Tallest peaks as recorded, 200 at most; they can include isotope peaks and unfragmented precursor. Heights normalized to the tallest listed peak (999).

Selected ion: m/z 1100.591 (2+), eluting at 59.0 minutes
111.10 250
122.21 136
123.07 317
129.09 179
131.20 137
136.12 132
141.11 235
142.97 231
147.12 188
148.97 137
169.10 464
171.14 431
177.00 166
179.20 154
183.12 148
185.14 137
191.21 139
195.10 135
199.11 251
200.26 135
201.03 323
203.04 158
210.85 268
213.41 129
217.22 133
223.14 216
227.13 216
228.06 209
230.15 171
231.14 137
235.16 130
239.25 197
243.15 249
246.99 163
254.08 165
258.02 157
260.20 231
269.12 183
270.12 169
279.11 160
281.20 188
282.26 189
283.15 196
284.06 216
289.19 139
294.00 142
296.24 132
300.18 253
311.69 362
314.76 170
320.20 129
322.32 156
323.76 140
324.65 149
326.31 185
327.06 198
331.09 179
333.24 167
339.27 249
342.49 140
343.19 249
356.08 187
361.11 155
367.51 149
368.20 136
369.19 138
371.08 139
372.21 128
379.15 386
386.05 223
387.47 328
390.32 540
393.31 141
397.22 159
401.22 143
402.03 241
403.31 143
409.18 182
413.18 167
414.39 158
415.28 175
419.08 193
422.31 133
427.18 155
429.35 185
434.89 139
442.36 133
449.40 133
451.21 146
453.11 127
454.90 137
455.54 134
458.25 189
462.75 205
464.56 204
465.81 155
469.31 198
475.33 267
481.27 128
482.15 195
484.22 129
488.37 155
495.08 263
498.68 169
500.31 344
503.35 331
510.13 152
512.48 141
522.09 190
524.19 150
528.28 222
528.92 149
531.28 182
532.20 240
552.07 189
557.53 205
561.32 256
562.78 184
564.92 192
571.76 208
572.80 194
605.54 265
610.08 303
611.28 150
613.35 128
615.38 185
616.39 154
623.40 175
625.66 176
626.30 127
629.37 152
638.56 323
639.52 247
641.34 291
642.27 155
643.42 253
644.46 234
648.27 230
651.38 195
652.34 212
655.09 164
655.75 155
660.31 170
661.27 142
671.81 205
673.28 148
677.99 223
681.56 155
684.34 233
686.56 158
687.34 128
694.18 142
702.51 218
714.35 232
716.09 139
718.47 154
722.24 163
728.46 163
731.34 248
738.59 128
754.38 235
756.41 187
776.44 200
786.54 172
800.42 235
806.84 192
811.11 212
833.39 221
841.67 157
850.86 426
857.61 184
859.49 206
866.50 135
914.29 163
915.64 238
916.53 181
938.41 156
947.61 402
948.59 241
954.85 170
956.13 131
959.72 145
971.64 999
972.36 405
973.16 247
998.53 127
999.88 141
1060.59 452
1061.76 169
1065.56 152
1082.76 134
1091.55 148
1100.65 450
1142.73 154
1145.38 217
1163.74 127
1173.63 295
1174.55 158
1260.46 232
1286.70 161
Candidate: GLELSPSTELLIDESLIGWK
P(correct): 90%
Formula: C100H162N22O33; Calculated mass: 2199.1675 Da; Bond coverage: 14 of 19; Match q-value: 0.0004; Protein match: Carbamoyl phosphate synthase large chain (carB, P57244); Order not fixed by the main ion series: G1-L2, P6-S7, T8-E9, D13-S15
Peak assignments:
129.09  y1-18
147.12  y1
171.14  b2
300.18  b3
333.24  y2
390.32  y3
413.18  b4
500.31  b5
503.35  y4
616.39  y5
684.34  b7
850.86  y15^2
947.61  y8
948.59  y8+i
1060.59  y9
1061.76  y9+i
1173.63  y10
1174.55  y10+i
1286.70  y11

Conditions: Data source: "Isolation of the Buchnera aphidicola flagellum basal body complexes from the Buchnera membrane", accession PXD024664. Origin (species): Buchnera aphidicola str. APS (Acyrthosiphon pisum). Tests a procedure to isolate flagellum basal body complexes from the membrane of the aphid endosymbiont Buchnera aphidicola. Samples were taken at five successive purification steps (lysate, pH 10, first spin, third spin, final pellet) and analysed by proteomics to follow the enrichment of flagellum-related proteins. Recorded for this sample: strain: APS (symbiont of Acyrthosiphon pisum); material: Buchnera cells isolated from pea aphids; host: Acyrthosiphon pisum line LSR1, 4th instar. enzyme=trypsin. Instrument = Orbitrap Fusion. Fragment masses are of low resolution, good to about 0.5 m/z.